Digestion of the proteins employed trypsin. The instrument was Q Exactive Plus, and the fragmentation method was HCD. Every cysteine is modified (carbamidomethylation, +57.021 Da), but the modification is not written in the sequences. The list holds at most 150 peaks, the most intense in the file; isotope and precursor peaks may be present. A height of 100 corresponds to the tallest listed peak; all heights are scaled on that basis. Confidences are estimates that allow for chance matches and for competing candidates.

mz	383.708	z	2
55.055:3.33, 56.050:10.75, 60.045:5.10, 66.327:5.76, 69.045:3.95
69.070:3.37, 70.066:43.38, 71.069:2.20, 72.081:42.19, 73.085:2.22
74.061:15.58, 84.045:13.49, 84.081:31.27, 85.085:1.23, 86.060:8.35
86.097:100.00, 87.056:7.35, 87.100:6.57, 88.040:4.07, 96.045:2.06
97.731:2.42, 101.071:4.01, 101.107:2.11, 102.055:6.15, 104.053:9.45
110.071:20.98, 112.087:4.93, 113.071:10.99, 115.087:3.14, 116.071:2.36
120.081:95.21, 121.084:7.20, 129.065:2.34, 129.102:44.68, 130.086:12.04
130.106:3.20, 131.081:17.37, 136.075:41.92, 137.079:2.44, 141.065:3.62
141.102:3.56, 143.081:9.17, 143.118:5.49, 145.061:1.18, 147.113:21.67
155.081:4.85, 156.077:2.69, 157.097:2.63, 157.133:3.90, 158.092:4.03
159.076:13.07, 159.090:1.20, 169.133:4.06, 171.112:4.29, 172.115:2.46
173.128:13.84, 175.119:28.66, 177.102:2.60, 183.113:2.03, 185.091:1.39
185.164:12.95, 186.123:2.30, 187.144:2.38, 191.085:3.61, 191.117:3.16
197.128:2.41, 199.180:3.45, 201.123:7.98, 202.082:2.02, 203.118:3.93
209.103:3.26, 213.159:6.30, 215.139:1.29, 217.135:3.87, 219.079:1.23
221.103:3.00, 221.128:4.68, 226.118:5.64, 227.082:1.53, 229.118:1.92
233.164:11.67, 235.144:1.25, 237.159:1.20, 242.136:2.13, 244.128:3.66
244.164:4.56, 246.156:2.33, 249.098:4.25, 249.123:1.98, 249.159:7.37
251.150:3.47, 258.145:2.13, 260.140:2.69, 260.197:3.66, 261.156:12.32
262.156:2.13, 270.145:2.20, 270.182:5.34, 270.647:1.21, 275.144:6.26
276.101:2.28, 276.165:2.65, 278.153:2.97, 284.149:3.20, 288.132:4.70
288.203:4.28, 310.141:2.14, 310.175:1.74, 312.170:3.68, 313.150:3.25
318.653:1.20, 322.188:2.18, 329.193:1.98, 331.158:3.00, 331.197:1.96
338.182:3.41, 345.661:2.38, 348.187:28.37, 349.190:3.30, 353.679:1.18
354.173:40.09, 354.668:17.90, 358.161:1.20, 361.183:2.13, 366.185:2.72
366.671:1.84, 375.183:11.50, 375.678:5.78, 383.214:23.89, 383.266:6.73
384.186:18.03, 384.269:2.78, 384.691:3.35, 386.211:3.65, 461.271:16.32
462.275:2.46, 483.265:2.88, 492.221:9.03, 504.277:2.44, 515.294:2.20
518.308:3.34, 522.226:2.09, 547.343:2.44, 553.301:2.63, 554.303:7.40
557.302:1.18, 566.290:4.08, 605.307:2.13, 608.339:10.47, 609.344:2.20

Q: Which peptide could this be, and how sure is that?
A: GTFLSNK
Chance of being right: 95%

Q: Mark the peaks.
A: y(1) = 147.113, y(2) = 261.156, y(3) = 348.187, y(4) = 461.271, y(5) = 608.339, b(2) = 159.076, y(1)-H2O = 129.102, y(1)-NH3 = 130.086, y(2)-NH3 = 244.128, y(3)-NH3 = 331.158, b(2)-H2O = 141.065, b(3)-H2O = 288.132, a(2) = 131.081, a(3) = 278.153, S immonium = 60.045, T immonium = 74.061, K-NH3 immonium = 84.081, L/I immonium = 86.097, N immonium = 87.056, K immonium = 101.107, F immonium = 120.081, K-NH3 immonium M+1 = 85.085, L/I immonium M+1 = 87.100, F immonium M+1 = 121.084, y(1)-H2O M+1 = 130.106, y(3) M+1 = 349.190, y(4) M+1 = 462.275, y(5) M+1 = 609.344

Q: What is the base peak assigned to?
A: That peak, m/z 86.097, is L/I immonium: the immonium ion of leucine or isoleucine.

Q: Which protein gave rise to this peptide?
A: Interactor protein for cytohesin exchange factors 1 (Ipcef1, Q5DU31), residues 27 to 33.

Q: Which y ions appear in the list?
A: y1, y2, y3, y4 and y5.

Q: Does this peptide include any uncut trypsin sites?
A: Missed cleavages: none.